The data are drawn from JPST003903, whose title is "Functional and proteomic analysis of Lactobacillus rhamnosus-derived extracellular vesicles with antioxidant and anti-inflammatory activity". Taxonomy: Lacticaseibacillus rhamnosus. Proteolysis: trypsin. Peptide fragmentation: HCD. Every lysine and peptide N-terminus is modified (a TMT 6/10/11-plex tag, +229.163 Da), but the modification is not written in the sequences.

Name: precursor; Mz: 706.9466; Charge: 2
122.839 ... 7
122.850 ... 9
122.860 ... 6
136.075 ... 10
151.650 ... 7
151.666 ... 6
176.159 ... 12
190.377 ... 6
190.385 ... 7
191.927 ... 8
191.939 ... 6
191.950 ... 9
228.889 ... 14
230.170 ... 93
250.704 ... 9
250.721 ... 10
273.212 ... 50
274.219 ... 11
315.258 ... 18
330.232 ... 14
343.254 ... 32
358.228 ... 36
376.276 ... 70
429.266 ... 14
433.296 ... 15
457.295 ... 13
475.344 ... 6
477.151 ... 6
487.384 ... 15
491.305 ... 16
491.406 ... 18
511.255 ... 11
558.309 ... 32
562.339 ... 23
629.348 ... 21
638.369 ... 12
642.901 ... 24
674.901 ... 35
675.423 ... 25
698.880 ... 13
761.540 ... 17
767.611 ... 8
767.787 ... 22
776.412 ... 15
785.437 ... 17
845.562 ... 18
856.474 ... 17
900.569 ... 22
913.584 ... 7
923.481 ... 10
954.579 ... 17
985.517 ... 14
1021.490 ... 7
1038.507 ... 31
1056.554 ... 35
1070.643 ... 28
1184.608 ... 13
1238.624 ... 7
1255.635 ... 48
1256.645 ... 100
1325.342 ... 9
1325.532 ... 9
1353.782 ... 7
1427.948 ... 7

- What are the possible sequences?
  INPAIEAVK (0.98)

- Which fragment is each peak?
  * 230.170 = whole tag
* 315.258 = a1
* 343.254 = b1
* 376.276 = y1
* 457.295 = b2
* 475.344 = y2
* 675.423 = y4
* 1070.643 = y8
Probable second peptide in the scan: QAEAFFDK, charge 2, m/z 707.39; its peaks: b2 429.266, y2 491.305, b3 558.309, b4 629.348, y3 638.369, b5 776.412, y4 785.437, y5 856.474, b6 923.481, y6 985.517, b7 1038.507, y7 1056.554